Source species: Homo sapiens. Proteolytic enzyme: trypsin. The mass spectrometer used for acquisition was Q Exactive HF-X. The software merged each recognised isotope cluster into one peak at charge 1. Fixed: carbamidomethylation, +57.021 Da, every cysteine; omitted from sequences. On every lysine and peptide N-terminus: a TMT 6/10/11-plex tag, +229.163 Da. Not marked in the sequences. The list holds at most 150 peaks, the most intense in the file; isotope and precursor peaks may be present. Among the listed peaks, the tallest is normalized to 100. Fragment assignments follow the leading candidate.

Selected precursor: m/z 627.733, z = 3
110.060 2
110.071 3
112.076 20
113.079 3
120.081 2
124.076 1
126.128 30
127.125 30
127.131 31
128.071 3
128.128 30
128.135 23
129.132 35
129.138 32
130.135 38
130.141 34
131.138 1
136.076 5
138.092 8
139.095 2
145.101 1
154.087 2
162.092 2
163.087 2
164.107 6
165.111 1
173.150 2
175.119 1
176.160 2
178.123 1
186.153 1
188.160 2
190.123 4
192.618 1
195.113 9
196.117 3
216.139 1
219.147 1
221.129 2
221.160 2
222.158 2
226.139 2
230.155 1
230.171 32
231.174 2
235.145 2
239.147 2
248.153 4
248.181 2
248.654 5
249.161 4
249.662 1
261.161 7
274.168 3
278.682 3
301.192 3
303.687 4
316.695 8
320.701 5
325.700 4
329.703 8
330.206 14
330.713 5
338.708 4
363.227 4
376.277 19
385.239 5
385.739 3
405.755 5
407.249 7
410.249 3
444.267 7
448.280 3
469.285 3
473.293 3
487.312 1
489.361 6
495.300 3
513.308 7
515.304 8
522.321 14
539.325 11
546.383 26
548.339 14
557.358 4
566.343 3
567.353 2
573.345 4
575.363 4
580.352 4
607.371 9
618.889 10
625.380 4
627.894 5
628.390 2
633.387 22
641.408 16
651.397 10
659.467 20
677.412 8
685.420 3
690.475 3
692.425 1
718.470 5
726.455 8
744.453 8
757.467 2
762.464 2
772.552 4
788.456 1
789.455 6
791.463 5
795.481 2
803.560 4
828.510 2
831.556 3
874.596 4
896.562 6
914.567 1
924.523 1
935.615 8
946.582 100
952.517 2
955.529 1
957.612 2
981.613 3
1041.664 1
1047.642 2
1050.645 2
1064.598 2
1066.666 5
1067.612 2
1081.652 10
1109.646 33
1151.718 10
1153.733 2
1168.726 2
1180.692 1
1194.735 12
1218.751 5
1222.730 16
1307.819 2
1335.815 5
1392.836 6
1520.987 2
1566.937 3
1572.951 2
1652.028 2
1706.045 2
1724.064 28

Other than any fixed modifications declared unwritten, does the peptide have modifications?
Negative.

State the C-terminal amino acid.
K, that is, lysine.

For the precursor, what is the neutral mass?
Result 1880.177 Da; calc: (m/z − 1.00728) × 3.

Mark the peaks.
m/z 946.582: b4
m/z 130.135: reporter ion
m/z 129.132: reporter ion
m/z 130.141: reporter ion
m/z 1109.646: b5
m/z 129.138: reporter ion
m/z 230.171: whole tag
m/z 127.131: reporter ion
m/z 126.128: reporter ion
m/z 127.125: reporter ion
m/z 128.128: reporter ion
m/z 546.383: y3
m/z 128.135: reporter ion
m/z 659.467: y4
m/z 376.277: y1
m/z 1222.730: b6
m/z 1194.735: a6
m/z 1081.652: a5
m/z 744.453: b9-18^2
m/z 935.615: y6
m/z 489.361: y2
m/z 1392.836: b8
m/z 1335.815: b7
m/z 718.470: b2
m/z 136.076: imm Y
m/z 772.552: y5
m/z 803.560: a3
m/z 690.475: a2
m/z 831.556: b3
m/z 1520.987: y9
m/z 231.174: whole tag M+1
m/z 1307.819: a7
m/z 1050.645: y7
m/z 131.138: reporter ion

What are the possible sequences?
MKLDYILGLK [0.99]

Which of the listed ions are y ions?
y1, y2, y3, y4, y5, y6, y7 and y9.